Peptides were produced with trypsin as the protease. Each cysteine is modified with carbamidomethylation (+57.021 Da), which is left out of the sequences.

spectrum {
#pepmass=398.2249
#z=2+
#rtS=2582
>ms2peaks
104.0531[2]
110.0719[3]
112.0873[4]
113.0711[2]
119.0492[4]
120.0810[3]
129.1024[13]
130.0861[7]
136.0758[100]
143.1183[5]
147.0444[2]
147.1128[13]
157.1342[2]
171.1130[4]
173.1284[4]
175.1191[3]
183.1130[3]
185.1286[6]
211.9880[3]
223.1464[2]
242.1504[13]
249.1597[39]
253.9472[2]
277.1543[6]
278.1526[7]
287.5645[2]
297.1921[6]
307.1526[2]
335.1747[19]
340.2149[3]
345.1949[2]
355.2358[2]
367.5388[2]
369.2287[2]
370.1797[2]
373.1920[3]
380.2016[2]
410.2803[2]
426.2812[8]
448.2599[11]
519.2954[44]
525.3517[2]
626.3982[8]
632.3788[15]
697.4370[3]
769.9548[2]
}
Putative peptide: YLALGMK, highly likely; alternatively YIALGMK, less likely
Mass alone cannot separate the I and L versions.
Formula: C37H62N8O9S | Error: -1.0 ppm | Explained intensity: 79% | Bond coverage: 6 of 6 | Residues the ladder does not order: none
Ion assignments, taking the likeliest candidate: y1 147.1128, y2 278.1526, y3 335.1747, y4 448.2599, y5 519.2954, y6 632.3788, b2 277.1543, y1-H2O 129.1024, y1-NH3 130.0861, a2 249.1597, internal LG-CO 143.1183, internal LA-CO 157.1342, internal LG 171.1130, internal LA 185.1286, internal ALG 242.1504, internal LALG 355.2358, internal ALGM 373.1920, imm M 104.0531, imm Y 136.0758